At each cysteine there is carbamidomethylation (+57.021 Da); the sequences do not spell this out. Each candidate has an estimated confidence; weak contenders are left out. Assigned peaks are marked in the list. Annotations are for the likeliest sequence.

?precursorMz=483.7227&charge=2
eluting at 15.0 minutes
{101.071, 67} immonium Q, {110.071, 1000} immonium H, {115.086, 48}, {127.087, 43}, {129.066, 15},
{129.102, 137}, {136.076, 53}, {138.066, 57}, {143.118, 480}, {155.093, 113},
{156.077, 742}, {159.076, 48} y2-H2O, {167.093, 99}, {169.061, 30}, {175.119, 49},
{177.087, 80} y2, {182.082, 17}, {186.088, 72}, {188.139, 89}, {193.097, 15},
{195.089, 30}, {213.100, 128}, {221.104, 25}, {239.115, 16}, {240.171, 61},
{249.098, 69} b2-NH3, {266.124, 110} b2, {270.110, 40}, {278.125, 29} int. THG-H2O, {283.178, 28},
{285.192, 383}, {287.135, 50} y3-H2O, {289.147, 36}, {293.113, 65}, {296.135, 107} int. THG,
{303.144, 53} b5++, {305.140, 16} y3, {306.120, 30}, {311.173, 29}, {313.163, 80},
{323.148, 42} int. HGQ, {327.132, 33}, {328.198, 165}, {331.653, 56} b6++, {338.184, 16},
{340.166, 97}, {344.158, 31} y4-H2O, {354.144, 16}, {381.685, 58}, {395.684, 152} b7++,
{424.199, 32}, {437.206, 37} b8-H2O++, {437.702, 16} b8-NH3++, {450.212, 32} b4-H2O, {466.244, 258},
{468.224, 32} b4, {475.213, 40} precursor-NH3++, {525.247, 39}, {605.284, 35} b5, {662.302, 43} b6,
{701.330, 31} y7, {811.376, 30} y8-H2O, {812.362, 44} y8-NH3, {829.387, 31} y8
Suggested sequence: HQTTHGQTG
Certainty: secure
Modifications: none; Calculated mass: 965.4315 Da; Matched intensity: 38%; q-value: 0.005; Protein: Filaggrin-2 (FLG2, Q5D862); Residues: 1919-1927; Precursor neutral mass: 965.431 Da; Specificity: one end was not made by the enzyme; Residues the ladder does not order: T8-G9

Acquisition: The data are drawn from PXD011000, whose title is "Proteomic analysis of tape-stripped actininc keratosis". Taxon: Homo sapiens. Recorded for this sample: material: skin stratum corneum (tape strip); clinical group: actinic keratosis lesion. Digest: trypsin. Peptides were fragmented with HCD and the spectra were recorded on Q Exactive.